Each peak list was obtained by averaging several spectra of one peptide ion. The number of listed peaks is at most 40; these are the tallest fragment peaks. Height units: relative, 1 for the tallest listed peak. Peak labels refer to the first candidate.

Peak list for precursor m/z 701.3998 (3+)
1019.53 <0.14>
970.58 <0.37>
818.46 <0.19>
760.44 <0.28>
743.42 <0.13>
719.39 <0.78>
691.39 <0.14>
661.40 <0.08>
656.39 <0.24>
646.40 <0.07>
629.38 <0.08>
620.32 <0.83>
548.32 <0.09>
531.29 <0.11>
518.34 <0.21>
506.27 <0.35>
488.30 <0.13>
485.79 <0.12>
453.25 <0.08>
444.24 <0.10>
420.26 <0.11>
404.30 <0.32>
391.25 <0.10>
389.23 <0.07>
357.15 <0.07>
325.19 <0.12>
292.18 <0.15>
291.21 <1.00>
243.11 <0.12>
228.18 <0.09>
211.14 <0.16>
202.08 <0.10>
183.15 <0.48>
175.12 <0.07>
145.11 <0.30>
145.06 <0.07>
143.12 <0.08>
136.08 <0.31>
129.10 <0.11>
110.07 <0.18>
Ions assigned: y1 = 291.21, y2 = 404.30, y3 = 518.34, y4 = 646.40, y5 = 760.44, y7 = 970.58, y7^2 = 485.79, b1 = 292.18, b2 = 391.25, b3 = 506.27, b4 = 620.32, b5 = 719.39, b6 = 818.46, b9 = 1019.53, y4-NH3 = 629.38, y5-NH3 = 743.42, a5 = 691.39, internal-SG = 145.06, internal-IP-CO = 183.15, internal-SGG = 202.08, internal-IP = 211.14, internal-NQ = 243.11, internal-PIN = 325.19, internal-NQN = 357.15, internal-PINQ = 453.25, whole tag = 145.11
Match: [iTRAQ4plex]-FVDNVVSGGIPINQNIK[iTRAQ4plex] (confident, 99%)
Modified residues: an iTRAQ 4-plex tag on the N-terminus and an iTRAQ 4-plex tag on K17; Chemical formula: C89[13C]6H156N24[15N]2O27; Matched intensity: 79%; Order not fixed by the main ion series: S7-G9, P11-I12

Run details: The analysed material came from Plasmodium falciparum. Fragmented by HCD.